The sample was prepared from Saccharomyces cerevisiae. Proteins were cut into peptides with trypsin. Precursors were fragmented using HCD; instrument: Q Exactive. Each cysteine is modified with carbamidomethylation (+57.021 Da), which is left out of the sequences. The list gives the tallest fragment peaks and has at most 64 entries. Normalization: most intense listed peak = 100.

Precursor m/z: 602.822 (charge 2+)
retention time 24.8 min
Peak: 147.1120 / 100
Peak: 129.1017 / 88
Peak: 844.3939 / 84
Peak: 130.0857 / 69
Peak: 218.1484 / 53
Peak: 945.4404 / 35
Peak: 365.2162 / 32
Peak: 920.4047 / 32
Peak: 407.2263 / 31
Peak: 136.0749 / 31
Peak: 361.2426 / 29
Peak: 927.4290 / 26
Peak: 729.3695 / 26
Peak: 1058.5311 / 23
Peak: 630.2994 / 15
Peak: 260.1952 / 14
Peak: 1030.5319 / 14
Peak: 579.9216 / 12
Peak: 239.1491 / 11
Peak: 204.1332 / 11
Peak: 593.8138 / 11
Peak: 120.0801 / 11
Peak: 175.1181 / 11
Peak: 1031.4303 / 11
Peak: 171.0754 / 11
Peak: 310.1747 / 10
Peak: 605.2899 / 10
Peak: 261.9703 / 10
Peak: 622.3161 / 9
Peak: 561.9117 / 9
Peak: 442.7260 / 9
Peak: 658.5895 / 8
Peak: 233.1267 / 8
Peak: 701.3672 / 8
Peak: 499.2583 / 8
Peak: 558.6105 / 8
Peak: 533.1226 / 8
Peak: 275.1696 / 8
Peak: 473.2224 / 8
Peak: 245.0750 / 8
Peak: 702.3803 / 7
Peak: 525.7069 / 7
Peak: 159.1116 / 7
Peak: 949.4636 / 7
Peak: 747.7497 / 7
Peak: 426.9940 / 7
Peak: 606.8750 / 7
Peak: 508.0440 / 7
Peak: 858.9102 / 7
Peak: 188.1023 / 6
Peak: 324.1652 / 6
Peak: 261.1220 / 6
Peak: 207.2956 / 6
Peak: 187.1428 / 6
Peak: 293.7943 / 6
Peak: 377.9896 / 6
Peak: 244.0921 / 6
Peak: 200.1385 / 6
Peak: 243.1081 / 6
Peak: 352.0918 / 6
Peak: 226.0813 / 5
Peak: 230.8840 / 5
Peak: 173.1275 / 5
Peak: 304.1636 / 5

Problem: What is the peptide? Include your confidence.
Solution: VRDQMVDTLK, probability 0.99

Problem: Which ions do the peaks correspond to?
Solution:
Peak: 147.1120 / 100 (y1)
Peak: 129.1017 / 88 (y1-H2O)
Peak: 844.3939 / 84 (b7)
Peak: 130.0857 / 69 (y1-NH3)
Peak: 218.1484 / 53 (unknown)
Peak: 945.4404 / 35 (b8)
Peak: 365.2162 / 32 (unknown)
Peak: 920.4047 / 32 (unknown)
Peak: 407.2263 / 31 (unknown)
Peak: 136.0749 / 31 (unknown)
Peak: 361.2426 / 29 (y3)
Peak: 927.4290 / 26 (b8-H2O)
Peak: 729.3695 / 26 (b6)
Peak: 1058.5311 / 23 (b9)
Peak: 630.2994 / 15 (b5)
Peak: 260.1952 / 14 (y2)
Peak: 1030.5319 / 14 (a9)
Peak: 579.9216 / 12 (unknown)
Peak: 239.1491 / 11 (b2-NH3)
Peak: 204.1332 / 11 (unknown)
Peak: 593.8138 / 11 (precursor-H2O++)
Peak: 120.0801 / 11 (unknown)
Peak: 175.1181 / 11 (unknown)
Peak: 1031.4303 / 11 (unknown)
Peak: 171.0754 / 11 (unknown)
Peak: 310.1747 / 10 (unknown)
Peak: 605.2899 / 10 (unknown)
Peak: 261.9703 / 10 (unknown)
Peak: 622.3161 / 9 (unknown)
Peak: 561.9117 / 9 (unknown)
Peak: 442.7260 / 9 (unknown)
Peak: 658.5895 / 8 (unknown)
Peak: 233.1267 / 8 (unknown)
Peak: 701.3672 / 8 (unknown)
Peak: 499.2583 / 8 (b4)
Peak: 558.6105 / 8 (unknown)
Peak: 533.1226 / 8 (unknown)
Peak: 275.1696 / 8 (unknown)
Peak: 473.2224 / 8 (b8++)
Peak: 245.0750 / 8 (unknown)
Peak: 702.3803 / 7 (unknown)
Peak: 525.7069 / 7 (unknown)
Peak: 159.1116 / 7 (unknown)
Peak: 949.4636 / 7 (y8)
Peak: 747.7497 / 7 (unknown)
Peak: 426.9940 / 7 (unknown)
Peak: 606.8750 / 7 (unknown)
Peak: 508.0440 / 7 (unknown)
Peak: 858.9102 / 7 (unknown)
Peak: 188.1023 / 6 (unknown)
Peak: 324.1652 / 6 (unknown)
Peak: 261.1220 / 6 (unknown)
Peak: 207.2956 / 6 (unknown)
Peak: 187.1428 / 6 (unknown)
Peak: 293.7943 / 6 (unknown)
Peak: 377.9896 / 6 (unknown)
Peak: 244.0921 / 6 (internal DQ)
Peak: 200.1385 / 6 (unknown)
Peak: 243.1081 / 6 (unknown)
Peak: 352.0918 / 6 (unknown)
Peak: 226.0813 / 5 (unknown)
Peak: 230.8840 / 5 (unknown)
Peak: 173.1275 / 5 (unknown)
Peak: 304.1636 / 5 (unknown)

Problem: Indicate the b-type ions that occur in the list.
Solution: b4, b5, b6, b7, b8 and b9.

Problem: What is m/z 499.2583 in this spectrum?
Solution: The peak at m/z 499.2583 comes from b4, that is, the first 4 residues (VRDQ), charge 1+.

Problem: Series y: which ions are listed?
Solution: y1, y2, y3 and y8.